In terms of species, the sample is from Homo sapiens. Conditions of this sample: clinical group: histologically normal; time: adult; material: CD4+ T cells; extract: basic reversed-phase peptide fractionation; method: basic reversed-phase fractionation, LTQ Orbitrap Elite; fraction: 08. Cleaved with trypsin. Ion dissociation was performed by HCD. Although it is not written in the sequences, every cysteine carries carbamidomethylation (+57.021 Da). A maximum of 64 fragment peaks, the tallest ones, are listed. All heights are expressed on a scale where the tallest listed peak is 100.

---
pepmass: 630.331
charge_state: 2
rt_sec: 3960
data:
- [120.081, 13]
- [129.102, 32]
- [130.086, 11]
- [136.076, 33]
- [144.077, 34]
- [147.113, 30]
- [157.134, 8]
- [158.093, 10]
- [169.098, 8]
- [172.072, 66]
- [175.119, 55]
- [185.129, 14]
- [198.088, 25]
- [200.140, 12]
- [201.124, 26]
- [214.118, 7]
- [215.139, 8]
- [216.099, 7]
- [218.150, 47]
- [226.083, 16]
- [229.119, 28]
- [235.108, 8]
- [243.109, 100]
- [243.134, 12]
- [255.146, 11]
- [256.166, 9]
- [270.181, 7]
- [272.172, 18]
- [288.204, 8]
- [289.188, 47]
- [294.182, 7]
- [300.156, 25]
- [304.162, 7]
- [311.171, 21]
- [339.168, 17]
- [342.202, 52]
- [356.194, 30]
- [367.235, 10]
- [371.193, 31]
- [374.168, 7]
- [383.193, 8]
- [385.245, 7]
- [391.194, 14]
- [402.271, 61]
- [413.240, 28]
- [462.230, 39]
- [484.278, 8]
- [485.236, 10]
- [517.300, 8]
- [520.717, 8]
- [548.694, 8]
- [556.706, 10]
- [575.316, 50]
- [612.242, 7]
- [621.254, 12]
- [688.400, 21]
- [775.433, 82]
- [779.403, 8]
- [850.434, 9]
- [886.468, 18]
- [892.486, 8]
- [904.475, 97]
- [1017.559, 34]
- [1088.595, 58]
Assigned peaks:
mz,ion
175.119,y1 +R
304.162,y2 +E
391.194,y3 +S
462.230,y4 +A
575.316,y5 +L
688.400,y6 +I
775.433,y7 +S
904.475,y8 +E
1017.559,y9 +L
1088.595,y10 +A
172.072,b1 +(carb)-Q
243.109,b2 +A
356.194,b3 +L
485.236,b4 +E
158.093,y1-NH3
374.168,y3-NH3
886.468,y8-H2O
226.083,b2-NH3
339.168,b3-NH3
144.077,a1
157.134,internal AL-CO
185.129,internal AL
201.124,internal SI
215.139,internal LE-CO
243.134,internal LE
385.245,internal SILA
Match: (carb)-QALESILASER - near certain
Chemical formula: C52H90N16O20
Monoisotopic mass: 1258.6517 Da
Intensity explained: 55%
Bonds covered: 10 of 10